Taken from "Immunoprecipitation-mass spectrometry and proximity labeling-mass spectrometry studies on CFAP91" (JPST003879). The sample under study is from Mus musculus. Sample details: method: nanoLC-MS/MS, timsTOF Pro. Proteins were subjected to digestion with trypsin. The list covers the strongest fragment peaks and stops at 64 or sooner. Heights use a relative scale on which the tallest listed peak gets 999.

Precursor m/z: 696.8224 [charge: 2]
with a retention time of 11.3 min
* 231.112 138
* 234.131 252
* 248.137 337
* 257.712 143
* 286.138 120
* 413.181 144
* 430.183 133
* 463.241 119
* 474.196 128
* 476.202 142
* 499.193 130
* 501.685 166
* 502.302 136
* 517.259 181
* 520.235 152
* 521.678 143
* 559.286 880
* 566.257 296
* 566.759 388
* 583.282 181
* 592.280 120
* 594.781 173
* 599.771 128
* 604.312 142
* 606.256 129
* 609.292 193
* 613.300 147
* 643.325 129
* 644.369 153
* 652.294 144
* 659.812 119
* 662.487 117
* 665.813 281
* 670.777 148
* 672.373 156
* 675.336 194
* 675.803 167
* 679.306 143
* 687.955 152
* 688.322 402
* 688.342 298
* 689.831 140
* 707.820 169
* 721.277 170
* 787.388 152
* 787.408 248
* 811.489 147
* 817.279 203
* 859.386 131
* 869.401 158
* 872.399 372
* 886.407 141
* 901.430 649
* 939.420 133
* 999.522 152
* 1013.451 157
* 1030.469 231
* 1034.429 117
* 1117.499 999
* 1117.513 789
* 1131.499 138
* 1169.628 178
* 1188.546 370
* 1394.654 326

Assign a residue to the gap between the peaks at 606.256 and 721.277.
A difference of 115.021 is observed; it matches aspartate (D), residue mass 115.027.

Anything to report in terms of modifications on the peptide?
Yes, it has carbamidomethylation on the N-terminus.

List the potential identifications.
(+57.02)-FASENDLPEWK
Reliability: 90%

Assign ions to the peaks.
  248.14 a2
  413.18 PEW internal
  474.20 b4-H2O
  559.29 y4
  594.78 y10++
  606.26 b5
  672.37 y5
  688.32 precursor-NH3++
  721.28 b6
  787.41 y6
  901.43 y7
  1013.45 y8-NH3
  1030.47 y8
  1117.51 y9
  1188.55 y10